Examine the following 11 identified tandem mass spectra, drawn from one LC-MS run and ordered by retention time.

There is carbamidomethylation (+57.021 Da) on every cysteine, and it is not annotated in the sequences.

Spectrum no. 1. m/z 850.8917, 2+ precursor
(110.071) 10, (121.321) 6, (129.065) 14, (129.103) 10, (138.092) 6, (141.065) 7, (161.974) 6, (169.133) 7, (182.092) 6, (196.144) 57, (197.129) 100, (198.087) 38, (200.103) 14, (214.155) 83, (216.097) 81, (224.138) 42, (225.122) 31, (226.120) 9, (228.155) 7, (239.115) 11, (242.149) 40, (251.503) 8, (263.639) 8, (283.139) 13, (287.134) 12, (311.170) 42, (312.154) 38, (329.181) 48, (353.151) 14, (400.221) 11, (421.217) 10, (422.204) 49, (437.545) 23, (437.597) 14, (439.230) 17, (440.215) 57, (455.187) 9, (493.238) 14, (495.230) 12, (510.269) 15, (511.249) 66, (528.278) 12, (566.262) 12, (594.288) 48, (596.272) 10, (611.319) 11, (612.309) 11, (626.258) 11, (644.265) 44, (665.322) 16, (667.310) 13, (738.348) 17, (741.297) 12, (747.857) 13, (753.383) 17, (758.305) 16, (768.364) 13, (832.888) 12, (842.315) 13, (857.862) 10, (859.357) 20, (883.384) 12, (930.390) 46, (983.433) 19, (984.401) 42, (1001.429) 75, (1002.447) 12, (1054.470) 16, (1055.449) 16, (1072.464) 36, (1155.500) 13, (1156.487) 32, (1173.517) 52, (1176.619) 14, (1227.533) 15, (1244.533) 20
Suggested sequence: QLSQATAAATNHTTDNG (prob. 99%)
Chemical formula: C67H109N23O29
Order not shown by the fragments: Q1-L2, Q4-A5, H12-G17
Identified fragments: 214.155 a2, 216.097 internal SQ, 1001.429 y10, 511.249 b5-NH3, 440.215 b4-NH3, 1173.517 y12, 329.181 b3, 930.390 y9, 644.265 y6, 224.138 b2-H2O, 311.170 b3-H2O, 984.401 y10-NH3, 242.149 b2, 198.087 internal SQ-H2O, 312.154 b3-NH3, 1072.464 y11, 1156.487 y12-NH3, 225.122 b2-NH3, 859.357 y8, 753.383 b8-H2O, 439.230 b4-H2O, 758.305 y7, 1227.533 y13-NH3, 510.269 b5-H2O, 200.103 internal QA, 1155.500 y12-H2O, 528.278 b5, 287.134 internal SQA, 400.221 internal LSQA, 611.319 b6-H2O, 239.115 internal HT, 626.258 y6-H2O, 110.071 immonium H, 455.187 internal HTTD

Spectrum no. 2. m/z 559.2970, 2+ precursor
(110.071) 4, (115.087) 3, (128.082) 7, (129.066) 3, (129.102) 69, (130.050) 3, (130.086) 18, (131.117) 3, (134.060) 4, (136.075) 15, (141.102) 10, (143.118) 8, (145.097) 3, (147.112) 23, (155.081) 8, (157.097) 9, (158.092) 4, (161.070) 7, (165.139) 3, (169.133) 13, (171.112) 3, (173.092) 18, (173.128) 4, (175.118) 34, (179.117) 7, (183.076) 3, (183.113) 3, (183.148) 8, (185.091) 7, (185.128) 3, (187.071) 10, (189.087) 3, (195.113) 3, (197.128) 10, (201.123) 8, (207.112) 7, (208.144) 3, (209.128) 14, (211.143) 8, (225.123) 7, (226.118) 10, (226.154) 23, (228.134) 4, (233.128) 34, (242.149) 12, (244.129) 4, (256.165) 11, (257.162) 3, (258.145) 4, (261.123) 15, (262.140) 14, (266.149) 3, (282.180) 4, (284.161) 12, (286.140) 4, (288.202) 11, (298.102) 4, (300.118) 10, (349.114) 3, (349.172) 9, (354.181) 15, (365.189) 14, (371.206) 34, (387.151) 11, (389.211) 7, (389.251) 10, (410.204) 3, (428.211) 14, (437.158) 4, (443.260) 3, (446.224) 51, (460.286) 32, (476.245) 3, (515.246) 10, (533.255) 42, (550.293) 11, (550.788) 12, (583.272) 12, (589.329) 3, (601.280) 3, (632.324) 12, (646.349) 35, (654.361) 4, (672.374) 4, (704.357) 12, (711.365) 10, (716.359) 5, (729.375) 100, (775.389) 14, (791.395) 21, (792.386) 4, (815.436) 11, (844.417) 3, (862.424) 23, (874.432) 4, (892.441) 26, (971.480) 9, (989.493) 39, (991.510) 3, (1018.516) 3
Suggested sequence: KPYPVSPSDK (prob. 99%)
Chemical formula: C51H80N12O16
Order not shown by the fragments: none
Identified fragments: 729.375 y7, 129.102 y1-H2O, 446.224 y4, 533.255 y5, 989.493 y9, 371.206 b3-H2O, 233.128 internal PY-CO, 892.441 y8, 147.112 y1, 226.154 b2, 130.086 y1-NH3, 136.075 immonium Y, 261.123 internal PY, 365.189 y7++, 209.128 b2-NH3, 262.140 y2, 428.211 y4-H2O, 169.133 internal PV-CO, 583.272 internal PVSPSD, 550.788 prec-NH3++, 632.324 y6, 284.161 internal PVS, 387.151 internal SPSD, 550.293 prec-H2O++, 300.118 internal PSD, 515.246 y5-H2O, 197.128 internal PV, 711.365 y7-H2O, 349.172 y3, 971.480 b9, 157.097 internal SP-CO, 185.091 internal SP, 654.361 b6-H2O, 672.374 b6, 874.432 y8-H2O, 244.129 y2-H2O, 266.149 internal PVS-H2O, 208.144 b2-H2O

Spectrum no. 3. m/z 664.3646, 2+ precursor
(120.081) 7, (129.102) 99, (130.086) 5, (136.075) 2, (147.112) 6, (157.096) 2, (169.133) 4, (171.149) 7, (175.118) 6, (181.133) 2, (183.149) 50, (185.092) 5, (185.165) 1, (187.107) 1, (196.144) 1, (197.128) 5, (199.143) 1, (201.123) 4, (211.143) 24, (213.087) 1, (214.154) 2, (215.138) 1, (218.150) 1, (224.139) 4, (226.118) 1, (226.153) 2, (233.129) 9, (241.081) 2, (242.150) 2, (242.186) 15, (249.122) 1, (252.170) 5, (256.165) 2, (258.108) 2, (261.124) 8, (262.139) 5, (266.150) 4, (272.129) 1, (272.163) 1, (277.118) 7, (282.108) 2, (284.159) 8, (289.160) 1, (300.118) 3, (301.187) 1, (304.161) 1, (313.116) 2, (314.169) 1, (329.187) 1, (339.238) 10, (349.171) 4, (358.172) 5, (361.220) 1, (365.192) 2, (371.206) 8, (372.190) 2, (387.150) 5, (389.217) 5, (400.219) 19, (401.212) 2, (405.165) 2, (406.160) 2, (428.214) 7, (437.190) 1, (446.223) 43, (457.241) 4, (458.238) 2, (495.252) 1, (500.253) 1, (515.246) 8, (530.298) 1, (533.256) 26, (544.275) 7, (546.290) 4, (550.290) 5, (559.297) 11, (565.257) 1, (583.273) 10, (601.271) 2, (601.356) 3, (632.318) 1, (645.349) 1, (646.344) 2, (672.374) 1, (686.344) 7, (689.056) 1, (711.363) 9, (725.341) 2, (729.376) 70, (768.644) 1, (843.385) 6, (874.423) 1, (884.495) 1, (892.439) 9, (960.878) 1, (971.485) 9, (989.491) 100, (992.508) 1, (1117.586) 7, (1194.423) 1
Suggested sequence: PLKPYPVSPSDK (prob. 99%)
Chemical formula: C62H98N14O18
Order not shown by the fragments: P1-L2
Identified fragments: 989.491 y9, 129.102 y1-H2O, 729.376 y7, 183.149 a2, 446.223 y4, 533.256 y5, 211.143 b2, 242.186 internal LK, 559.297 y10++, 583.273 internal PVSPSD, 339.238 b3, 711.363 y7-H2O, 892.439 y8, 971.485 y9-H2O, 233.129 internal PY-CO, 284.159 internal PVS, 515.246 y5-H2O, 261.124 internal PY, 428.214 y4-H2O, 544.275 internal PYPVS, 1117.586 y10, 147.112 y1, 389.217 internal KPY, 387.150 internal SPSD, 262.139 y2, 185.092 internal SP, 130.086 y1-NH3, 197.128 internal PV, 550.290 y10-H2O++, 349.171 y3, 266.150 internal PVS-H2O, 169.133 internal PV-CO, 457.241 internal PYPV, 300.118 internal PSD, 226.153 internal KP, 136.075 immonium Y, 282.108 internal PSD-H2O, 365.192 y7++, 157.096 internal SP-CO, 874.423 y8-H2O, 495.252 y9++, 632.318 y6, 187.107 internal VS

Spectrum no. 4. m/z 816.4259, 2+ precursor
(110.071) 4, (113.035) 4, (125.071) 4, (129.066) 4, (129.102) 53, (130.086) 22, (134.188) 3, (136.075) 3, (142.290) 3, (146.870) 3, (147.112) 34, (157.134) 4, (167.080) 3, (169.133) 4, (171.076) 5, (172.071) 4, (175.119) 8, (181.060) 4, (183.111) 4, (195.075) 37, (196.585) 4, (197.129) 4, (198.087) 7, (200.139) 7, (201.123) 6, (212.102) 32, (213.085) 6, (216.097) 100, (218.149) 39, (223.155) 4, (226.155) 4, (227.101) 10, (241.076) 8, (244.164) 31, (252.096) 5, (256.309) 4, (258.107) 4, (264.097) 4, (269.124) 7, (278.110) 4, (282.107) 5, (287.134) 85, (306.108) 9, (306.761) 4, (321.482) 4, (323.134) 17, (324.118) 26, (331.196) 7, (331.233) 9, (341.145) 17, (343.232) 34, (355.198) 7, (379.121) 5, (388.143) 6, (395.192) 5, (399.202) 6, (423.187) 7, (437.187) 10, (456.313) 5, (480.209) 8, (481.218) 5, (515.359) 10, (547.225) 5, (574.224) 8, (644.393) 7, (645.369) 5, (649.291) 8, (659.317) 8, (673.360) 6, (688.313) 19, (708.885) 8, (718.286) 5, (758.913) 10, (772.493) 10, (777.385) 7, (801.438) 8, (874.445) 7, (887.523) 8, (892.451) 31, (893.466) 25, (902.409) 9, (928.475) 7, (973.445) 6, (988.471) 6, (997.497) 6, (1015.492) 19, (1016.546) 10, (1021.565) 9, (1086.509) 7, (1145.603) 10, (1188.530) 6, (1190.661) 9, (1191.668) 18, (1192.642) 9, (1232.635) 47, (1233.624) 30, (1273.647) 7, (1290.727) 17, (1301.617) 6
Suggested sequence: TNALSEEDKEALIAK (prob. 99%)
Chemical formula: C69H118N18O27
Order not shown by the fragments: T1-N2
Identified fragments: 216.097 b2, 287.134 b3, 129.102 y1-H2O, 1232.635 y11, 218.149 y2, 147.112 y1, 130.086 y1-NH3, 1145.603 y10, 772.493 y7, 515.359 y5, 1016.546 y9, 331.233 y3, 887.523 y8, 708.885 y13++, 198.087 b2-H2O, 200.139 y2-H2O, 644.393 y6, 269.124 b3-H2O, 201.123 y2-NH3, 988.471 b9, 1301.617 b12, 673.360 y12++, 1188.530 b11

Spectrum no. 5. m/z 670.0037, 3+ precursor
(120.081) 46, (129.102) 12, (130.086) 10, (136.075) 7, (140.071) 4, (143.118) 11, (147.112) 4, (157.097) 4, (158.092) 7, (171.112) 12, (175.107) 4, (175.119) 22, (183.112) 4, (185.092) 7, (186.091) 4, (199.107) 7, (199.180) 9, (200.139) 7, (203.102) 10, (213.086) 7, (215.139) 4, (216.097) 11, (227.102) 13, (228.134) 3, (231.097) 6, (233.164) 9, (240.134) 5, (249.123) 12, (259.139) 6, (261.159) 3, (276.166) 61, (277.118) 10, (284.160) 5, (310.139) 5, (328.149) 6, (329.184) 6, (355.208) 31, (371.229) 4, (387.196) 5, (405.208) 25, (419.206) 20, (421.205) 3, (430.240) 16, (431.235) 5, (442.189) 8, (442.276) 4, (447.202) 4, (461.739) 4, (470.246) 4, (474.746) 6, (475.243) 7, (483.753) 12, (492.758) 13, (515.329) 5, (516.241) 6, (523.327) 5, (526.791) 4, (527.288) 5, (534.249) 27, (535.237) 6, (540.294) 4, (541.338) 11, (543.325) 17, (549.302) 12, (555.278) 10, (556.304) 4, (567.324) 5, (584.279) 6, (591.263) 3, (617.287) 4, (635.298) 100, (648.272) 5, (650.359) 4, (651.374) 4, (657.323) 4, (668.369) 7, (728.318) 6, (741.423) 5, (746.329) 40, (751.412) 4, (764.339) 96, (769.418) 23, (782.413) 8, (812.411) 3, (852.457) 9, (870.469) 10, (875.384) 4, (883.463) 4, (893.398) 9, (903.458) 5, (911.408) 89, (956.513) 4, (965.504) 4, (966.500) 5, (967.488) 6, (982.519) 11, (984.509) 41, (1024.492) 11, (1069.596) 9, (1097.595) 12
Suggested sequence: LGMKLPETNLFETEETR (prob. 99%)
Chemical formula: C87H142N22O30S
Order not shown by the fragments: L1-G2, M3-K4, P6-E7
Identified fragments: 635.298 y5, 764.339 y6, 911.408 y7, 276.166 y2, 120.081 immonium F, 984.509 b9, 746.329 y6-H2O, 534.249 y4, 405.208 y3, 769.418 b7, 175.119 y1, 543.325 b5, 430.240 b4, 227.102 internal PE, 492.758 b9++, 249.123 internal FE-CO, 171.112 b2, 1097.595 b10, 549.302 b10++, 483.753 b9-H2O++, 1024.492 y8, 143.118 a2, 216.097 internal TN, 203.102 internal ET-CO, 277.118 internal FE, 870.469 b8, 555.278 internal PETNL, 893.398 y7-H2O, 1069.596 a10, 852.457 b8-H2O, 233.164 internal LF-CO, 442.189 internal PETN, 200.139 internal NL-CO, 213.086 internal ET-H2O, 158.092 y1-NH3, 199.107 internal PE-CO, 516.241 y4-H2O, 231.097 internal ET, 967.488 b9-NH3, 259.139 y2-NH3, 328.149 internal PET, 310.139 internal PET-H2O, 387.196 y3-H2O, 966.500 b9-H2O, 751.412 b7-H2O, 447.202 y7-H2O++, 540.294 b10-H2O++, 956.513 a9, 617.287 y5-H2O, 261.159 internal LF, 228.134 internal NL

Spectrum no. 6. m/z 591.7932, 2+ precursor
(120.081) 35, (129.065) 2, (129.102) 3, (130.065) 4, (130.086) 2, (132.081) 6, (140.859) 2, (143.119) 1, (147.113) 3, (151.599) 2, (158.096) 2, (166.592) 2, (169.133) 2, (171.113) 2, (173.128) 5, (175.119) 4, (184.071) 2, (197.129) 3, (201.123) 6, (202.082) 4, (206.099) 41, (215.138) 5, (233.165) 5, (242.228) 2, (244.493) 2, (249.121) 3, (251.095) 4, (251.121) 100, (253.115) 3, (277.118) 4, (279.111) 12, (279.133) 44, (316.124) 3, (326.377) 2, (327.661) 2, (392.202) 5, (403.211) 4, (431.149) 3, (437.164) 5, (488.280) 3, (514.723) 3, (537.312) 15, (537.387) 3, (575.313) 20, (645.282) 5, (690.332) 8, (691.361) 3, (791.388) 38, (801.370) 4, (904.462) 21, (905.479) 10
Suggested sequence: MFLTDSNNIK (prob. 99%)
Chemical formula: C51H83N13O17S
Order not shown by the fragments: M1-F2, N7-I9
Identified fragments: 251.121 a2, 791.388 y7, 120.081 immonium F, 904.462 y8, 575.313 y5, 690.332 y6, 215.138 internal LT, 392.202 b3, 202.082 internal SN, 488.280 y4, 197.129 internal LT-H2O, 431.149 internal DSNN, 147.113 y1, 129.102 y1-H2O, 316.124 internal SNN, 184.071 internal SN-H2O, 130.086 y1-NH3

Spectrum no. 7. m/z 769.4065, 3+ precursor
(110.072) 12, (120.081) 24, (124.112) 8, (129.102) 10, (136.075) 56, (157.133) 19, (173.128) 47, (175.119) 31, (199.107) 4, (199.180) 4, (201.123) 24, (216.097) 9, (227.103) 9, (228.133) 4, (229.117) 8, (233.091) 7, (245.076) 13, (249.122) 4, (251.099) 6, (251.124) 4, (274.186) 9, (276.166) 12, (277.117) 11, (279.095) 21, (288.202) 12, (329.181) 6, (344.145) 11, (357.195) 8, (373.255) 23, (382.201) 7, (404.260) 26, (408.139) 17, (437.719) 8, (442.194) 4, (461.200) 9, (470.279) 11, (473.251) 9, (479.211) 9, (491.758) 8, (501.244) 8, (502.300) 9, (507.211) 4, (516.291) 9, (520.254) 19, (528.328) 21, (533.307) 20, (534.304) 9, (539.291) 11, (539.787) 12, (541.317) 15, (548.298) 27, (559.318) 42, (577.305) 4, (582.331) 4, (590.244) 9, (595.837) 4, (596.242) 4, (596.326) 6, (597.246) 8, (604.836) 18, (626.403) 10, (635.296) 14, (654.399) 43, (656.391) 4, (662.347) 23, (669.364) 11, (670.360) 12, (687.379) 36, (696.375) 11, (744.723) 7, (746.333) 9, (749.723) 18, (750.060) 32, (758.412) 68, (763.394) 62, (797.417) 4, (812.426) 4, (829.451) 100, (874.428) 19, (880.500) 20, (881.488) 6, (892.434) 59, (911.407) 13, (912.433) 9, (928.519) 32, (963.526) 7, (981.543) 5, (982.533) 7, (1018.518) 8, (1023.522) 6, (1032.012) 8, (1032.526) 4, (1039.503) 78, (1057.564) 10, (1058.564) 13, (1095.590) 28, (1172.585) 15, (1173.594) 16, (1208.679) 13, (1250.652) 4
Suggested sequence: (+42.01)-ASILESKSLYDEVAAQGEVVR (prob. 90%)
Chemical formula: C100H164N26O36
Order not shown by the fragments: A1-Y10
Identified fragments: 829.451 y8, 758.412 y7, 763.394 prec-H2O+++, 136.075 immonium Y, 559.318 y5, 687.379 y6, 928.519 y9, 175.119 y1, 373.255 y3, 408.139 internal YDE, 1173.594 y11 isotope, 1172.585 y11, 1058.564 y10 isotope, 344.145 internal DEV, 669.364 y6-H2O, 1057.564 y10, 274.186 y2, 502.300 y4, 479.211 internal SLYD, 812.426 y8-NH3

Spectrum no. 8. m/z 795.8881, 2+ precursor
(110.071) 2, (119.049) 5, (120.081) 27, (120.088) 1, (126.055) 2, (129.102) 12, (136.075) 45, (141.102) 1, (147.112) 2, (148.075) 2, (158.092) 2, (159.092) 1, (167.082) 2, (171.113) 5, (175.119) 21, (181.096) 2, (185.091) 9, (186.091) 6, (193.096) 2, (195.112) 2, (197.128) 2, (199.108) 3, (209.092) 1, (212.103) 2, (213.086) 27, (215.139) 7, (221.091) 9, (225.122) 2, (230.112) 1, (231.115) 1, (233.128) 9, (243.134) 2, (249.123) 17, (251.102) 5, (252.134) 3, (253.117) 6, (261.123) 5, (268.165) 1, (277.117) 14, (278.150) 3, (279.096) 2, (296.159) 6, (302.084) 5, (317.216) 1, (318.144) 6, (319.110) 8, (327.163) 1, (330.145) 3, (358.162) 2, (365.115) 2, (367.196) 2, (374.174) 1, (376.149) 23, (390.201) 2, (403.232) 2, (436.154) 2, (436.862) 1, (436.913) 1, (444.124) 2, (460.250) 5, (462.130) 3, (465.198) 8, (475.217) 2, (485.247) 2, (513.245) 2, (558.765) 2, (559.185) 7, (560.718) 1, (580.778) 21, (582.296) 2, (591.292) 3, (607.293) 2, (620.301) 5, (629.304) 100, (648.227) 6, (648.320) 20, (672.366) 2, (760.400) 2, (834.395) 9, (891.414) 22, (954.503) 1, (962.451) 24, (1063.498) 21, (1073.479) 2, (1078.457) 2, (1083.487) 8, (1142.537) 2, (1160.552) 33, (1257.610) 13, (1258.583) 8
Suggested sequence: YGLPPTAGWGMGIDR (prob. 99%)
Chemical formula: C72H107N19O20S
Order not shown by the fragments: Y1-G2, I13-D14
Identified fragments: 629.304 y12++, 136.075 immonium Y, 1160.552 y11, 962.451 y9, 891.414 y8, 175.119 y1, 1063.498 y10, 580.778 y11++, 648.320 y6, 1257.610 y12, 221.091 b2, 834.395 y7, 296.159 internal PPT, 171.113 internal GL, 460.250 y4, 620.301 y12-H2O++, 278.150 internal PPT-H2O, 199.108 internal PT, 591.292 y5, 181.096 internal PT-H2O, 367.196 internal PPTA, 403.232 y3, 195.112 internal PP, 212.103 internal TAG-H2O, 193.096 a2, 1142.537 y11-H2O, 158.092 y1-NH3, 513.245 internal PTAGW, 268.165 internal GLP, 159.092 immonium W, 230.112 internal TAG

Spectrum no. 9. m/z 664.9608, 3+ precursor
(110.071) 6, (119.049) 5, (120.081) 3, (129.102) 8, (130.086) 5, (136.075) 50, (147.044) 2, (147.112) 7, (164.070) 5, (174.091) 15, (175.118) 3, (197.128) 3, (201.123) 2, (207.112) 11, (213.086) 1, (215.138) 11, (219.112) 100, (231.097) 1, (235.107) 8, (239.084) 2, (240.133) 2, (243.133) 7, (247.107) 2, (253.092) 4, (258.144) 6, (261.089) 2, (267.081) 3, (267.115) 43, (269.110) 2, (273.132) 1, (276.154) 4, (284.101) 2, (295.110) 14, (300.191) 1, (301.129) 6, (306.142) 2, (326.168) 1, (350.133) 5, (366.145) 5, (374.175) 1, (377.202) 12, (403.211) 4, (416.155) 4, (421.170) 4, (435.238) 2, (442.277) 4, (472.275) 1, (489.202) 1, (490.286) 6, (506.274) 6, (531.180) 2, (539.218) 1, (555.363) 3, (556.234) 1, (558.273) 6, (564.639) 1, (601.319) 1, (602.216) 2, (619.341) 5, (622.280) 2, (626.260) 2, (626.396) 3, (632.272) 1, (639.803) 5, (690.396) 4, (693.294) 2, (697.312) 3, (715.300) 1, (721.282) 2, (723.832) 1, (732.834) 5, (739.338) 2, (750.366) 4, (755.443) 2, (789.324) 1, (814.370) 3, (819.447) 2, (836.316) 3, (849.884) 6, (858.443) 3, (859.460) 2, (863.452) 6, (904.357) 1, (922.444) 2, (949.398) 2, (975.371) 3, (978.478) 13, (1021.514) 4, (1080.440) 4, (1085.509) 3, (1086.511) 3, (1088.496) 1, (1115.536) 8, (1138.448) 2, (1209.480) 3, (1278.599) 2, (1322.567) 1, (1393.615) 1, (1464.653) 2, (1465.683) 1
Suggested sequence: YMAYADYHDLMEITEK (prob. 99%)
Chemical formula: C89H129N19O29S2
Order not shown by the fragments: Y1-M2, M11-E12
Identified fragments: 136.075 immonium Y, 267.115 a2, 295.110 b2, 978.478 y8, 377.202 y3, 207.112 internal AY-CO, 215.138 internal IT, 129.102 y1-H2O, 1115.536 y9, 235.107 internal AY, 243.133 internal EI, 147.112 y1, 558.273 y9++, 490.286 y4, 301.129 internal YH, 110.071 immonium H, 849.884 y14++, 863.452 y7, 258.144 y2-H2O, 732.834 y12++, 366.145 b3, 350.133 internal YAD, 639.803 y10++, 130.086 y1-NH3, 276.154 y2, 416.155 internal DYH, 750.366 y6, 253.092 internal HD, 421.170 internal AYAD, 197.128 internal IT-H2O, 697.312 y11++, 814.370 y13++, 1278.599 y10, 306.142 internal AYA, 1464.653 y12, 531.180 internal DYHD, 261.089 internal ME, 1393.615 y11, 489.202 internal DLME, 472.275 y4-H2O, 213.086 internal TE-H2O, 374.175 internal LME, 601.319 y5-H2O, 273.132 internal YH-CO, 723.832 y12-H2O++, 231.097 internal TE

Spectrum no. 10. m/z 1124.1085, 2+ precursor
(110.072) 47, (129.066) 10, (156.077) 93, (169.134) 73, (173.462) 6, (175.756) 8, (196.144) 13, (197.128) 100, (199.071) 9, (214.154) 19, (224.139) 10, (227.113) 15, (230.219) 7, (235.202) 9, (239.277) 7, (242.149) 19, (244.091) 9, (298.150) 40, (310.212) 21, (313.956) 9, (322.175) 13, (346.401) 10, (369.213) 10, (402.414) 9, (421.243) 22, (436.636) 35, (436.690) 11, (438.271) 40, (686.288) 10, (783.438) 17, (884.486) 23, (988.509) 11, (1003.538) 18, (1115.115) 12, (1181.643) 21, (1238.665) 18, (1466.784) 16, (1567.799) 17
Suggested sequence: QIPVLQTNNGPSLTGLTTIAAH selected as M+1 (prob. 90%)
Chemical formula: C98H164N28O32
Order not shown by the fragments: Q1-I2, P3-V4, L5-Q6, P11-L13, G15-I19
Identified fragments: 197.128 internal PV, 156.077 y1, 169.134 internal PV-CO, 110.072 immonium H, 438.271 b4, 298.150 y3, 884.486 y9, 421.243 b4-NH3, 310.212 internal IPV, 1181.643 y12, 242.149 b2, 214.154 a2, 1238.665 y13, 1567.799 y16, 783.438 y8, 1466.784 y15, 227.113 y2, 322.175 b3-NH3, 1115.115 prec-NH3++, 224.139 b2-H2O

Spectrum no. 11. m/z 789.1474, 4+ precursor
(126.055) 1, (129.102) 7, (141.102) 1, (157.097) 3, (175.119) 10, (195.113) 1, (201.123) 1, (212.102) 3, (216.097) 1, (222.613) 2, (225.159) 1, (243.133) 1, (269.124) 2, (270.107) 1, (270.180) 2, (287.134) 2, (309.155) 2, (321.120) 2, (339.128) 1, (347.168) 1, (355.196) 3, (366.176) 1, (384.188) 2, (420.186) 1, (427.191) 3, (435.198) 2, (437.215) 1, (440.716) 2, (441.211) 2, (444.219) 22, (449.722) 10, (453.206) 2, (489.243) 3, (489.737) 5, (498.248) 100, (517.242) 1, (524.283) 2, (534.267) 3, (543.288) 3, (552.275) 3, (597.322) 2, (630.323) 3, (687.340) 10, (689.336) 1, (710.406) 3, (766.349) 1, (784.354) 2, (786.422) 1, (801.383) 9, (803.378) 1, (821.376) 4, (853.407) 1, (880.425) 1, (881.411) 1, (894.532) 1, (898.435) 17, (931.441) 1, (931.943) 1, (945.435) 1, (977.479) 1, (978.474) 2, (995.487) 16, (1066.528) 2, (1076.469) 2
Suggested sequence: VLSQAMVMCASSPEKIEILAPPNGSVPGDR (prob. 90%)
Chemical formula: C134H225N37O44S3
Order not shown by the fragments: V1-M6, V7-E17, G24-S25, G28-D29
Identified fragments: 498.248 y10++, 444.219 y4, 898.435 y9, 995.487 y10, 449.722 y9++, 175.119 y1, 687.340 y7, 801.383 y8, 489.737 y10-NH3++, 489.243 y10-H2O++, 543.288 y5, 355.196 internal PEK, 427.191 y4-NH3, 630.323 b6, 212.102 internal PN, 552.275 internal PPNGSV, 710.406 internal PEKIEI, 287.134 internal SQA, 441.211 y9-NH3++, 309.155 internal PPN, 269.124 internal PNG, 440.716 y9-H2O++, 784.354 y8-NH3, 453.206 internal PPNGS, 1066.528 y11, 222.613 y4++, 597.322 internal PEKIE, 201.123 internal LS, 881.411 y9-NH3, 977.479 y10-H2O, 216.097 internal SQ, 347.168 y3, 931.943 b17++ isotope, 195.113 internal PP, 270.107 internal PGD, 243.133 internal IE, 366.176 internal PPNG, 931.441 b17++, 880.425 y9-H2O

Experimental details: Sampled organism(s): Homo sapiens. Fragmentation method: HCD.